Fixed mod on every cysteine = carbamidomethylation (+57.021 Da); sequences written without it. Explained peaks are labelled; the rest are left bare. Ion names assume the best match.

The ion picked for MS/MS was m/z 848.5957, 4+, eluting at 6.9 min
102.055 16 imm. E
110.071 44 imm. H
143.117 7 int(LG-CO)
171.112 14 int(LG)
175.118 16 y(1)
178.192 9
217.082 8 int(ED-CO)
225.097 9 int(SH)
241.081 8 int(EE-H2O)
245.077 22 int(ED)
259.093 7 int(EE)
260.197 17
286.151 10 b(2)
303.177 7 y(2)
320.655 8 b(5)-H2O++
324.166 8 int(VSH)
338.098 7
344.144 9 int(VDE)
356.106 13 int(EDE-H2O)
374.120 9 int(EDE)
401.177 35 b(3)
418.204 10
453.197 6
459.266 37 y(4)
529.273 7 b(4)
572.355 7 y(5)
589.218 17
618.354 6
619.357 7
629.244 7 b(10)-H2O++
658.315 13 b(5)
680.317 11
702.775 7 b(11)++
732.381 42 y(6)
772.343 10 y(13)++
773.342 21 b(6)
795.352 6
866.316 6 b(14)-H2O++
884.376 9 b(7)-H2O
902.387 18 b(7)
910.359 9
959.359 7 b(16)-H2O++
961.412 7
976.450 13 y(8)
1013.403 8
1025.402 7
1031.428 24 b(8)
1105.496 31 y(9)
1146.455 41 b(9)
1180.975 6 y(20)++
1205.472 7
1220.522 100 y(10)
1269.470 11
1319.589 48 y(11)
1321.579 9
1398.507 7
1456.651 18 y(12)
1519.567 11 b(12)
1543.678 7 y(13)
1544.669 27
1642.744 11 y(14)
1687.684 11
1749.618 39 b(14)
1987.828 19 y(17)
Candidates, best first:
  REDKEDEEDEEDDDVSHVDEEDCLGVQR (very high)
Theoretical neutral mass: 3390.3550 Da | Precursor mass error: -0.4 ppm | Intensity explained: 80% | Residues whose order the peaks leave open: R1-E2, E21-D22, G25-V26

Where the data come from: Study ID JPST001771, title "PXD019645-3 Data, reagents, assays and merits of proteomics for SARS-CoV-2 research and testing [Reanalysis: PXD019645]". The sample was digested using trypsin. MS instrument: Orbitrap Fusion Lumos.